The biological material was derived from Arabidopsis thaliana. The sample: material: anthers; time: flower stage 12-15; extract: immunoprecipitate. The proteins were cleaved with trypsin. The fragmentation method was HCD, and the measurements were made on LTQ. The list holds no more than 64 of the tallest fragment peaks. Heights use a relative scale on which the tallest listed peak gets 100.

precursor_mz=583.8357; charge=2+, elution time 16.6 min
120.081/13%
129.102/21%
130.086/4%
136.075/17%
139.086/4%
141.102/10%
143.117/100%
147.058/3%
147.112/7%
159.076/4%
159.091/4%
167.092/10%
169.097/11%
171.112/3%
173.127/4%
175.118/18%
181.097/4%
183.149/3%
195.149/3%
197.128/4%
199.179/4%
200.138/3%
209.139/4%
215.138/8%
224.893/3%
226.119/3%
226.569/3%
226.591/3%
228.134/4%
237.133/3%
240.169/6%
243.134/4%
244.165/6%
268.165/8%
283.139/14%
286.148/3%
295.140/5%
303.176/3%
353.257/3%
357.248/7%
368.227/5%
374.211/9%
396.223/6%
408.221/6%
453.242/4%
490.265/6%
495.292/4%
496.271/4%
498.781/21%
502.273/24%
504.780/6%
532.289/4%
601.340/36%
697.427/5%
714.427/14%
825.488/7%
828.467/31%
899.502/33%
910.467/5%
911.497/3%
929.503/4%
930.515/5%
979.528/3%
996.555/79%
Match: (cam)-LPANLVQAQR
Est. probability: 0.90
Modifications: carbamidomethylation on the N-terminus
Precursor mass error: +0.1 ppm
Share of listed intensity explained: 68%
Cleavages seen: 9 of 9
Stretches of unproven order: none
Peak annotations:
m/z 143.12: a1+
m/z 996.56: y9+
m/z 601.34: y5+
m/z 899.50: y8+
m/z 828.47: y7+
m/z 502.27: y4+
m/z 498.78: y9++
m/z 175.12: y1+
m/z 714.43: y6+
m/z 283.14: internal PAN
m/z 169.10: internal PA
m/z 141.10: internal PA-CO
m/z 374.21: y3+
m/z 268.17: b2+
m/z 396.22: internal PANL
m/z 490.27: y9-NH3++
m/z 240.17: a2+
m/z 453.24: b4+
m/z 495.29: internal PANLV
m/z 228.13: internal NL
m/z 200.14: internal NL-CO
m/z 303.18: y2+
m/z 979.53: y9-NH3+
m/z 286.15: y2-NH3+
m/z 171.11: b1+